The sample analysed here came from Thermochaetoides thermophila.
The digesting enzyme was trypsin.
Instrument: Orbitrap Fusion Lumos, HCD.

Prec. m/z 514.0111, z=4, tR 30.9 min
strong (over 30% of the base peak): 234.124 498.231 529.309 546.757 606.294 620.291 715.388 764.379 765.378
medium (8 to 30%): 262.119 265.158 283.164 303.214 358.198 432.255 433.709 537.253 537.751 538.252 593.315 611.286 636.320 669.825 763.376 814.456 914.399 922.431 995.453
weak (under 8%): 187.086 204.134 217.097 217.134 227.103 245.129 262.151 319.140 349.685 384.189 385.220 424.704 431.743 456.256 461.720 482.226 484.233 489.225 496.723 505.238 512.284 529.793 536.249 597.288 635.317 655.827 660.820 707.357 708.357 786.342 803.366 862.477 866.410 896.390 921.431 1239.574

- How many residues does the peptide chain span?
  Its length is 17 residues.

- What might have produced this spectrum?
    LRDAHTGDEPFVWPEKR (99%)

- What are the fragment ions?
  217.134 = PF-CO internal, 227.103 = EP internal, 245.129 = PF internal, 265.158 = y4++, 303.214 = y2, 349.685 = y5-NH3++, 358.198 = y5++, 385.220 = b3, 424.704 = b8-H2O++, 432.255 = y3, 433.709 = b8++, 456.256 = b4, 489.225 = b9-H2O++, 498.231 = b9++, 512.284 = y4-NH3, 529.309 = y4, 529.793 = y8++, 537.751 = b10-H2O++, 538.252 = b10-H2O++ isotope, 546.757 = b10++, 593.315 = b5, 611.286 = b11-H2O++, 620.291 = b11++, 660.820 = b12-H2O++, 669.825 = b12++, 715.388 = y5, 814.456 = y6, 866.410 = b8, 995.453 = b9, 1239.574 = b11
Probably mixed in: NFGAVETMR, 2+, precursor 512.75. Ions: 262.119 = b2, 319.140 = b3, 536.249 = y4, 635.317 = y5, 763.376 = y7